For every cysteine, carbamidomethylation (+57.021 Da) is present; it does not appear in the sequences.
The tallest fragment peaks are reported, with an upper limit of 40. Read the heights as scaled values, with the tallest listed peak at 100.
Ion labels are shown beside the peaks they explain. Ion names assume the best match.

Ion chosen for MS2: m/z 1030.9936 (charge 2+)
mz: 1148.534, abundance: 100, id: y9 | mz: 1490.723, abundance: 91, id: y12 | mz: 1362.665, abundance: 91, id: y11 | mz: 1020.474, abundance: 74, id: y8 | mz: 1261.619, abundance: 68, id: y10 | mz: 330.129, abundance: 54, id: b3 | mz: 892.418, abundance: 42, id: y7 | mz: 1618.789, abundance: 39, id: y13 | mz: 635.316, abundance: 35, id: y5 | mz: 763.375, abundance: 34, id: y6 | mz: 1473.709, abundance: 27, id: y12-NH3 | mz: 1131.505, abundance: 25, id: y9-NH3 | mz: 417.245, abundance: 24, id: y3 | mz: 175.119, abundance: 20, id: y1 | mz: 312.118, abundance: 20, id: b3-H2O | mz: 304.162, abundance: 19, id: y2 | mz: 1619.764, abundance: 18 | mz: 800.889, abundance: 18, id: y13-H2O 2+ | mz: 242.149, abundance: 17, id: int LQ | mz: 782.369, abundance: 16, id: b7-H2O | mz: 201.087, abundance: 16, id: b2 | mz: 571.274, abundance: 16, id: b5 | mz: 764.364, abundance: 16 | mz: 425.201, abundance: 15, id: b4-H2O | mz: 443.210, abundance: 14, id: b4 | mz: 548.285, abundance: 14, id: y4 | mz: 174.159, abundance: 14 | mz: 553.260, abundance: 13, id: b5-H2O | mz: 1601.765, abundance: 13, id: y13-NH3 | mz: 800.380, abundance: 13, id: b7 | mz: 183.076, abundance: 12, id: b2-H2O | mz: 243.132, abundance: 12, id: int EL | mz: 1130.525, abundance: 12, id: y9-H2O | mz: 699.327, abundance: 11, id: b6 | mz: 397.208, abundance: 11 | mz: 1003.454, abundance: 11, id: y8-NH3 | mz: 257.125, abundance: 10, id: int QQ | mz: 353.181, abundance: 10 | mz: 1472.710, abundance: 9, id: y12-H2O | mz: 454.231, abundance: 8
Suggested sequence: EAELQQTLQQEQSMLER [very strong]
Modifications: none; Mass error: -5.7 ppm; Source protein: Plectin (LOC113834516, A0A8C2MMF7); Measured neutral mass: 2059.973 Da

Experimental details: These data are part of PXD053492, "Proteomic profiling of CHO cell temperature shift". Sampled organism(s): Cricetulus griseus. Digest: trypsin. Instrument: Orbitrap Eclipse; fragmentation: HCD.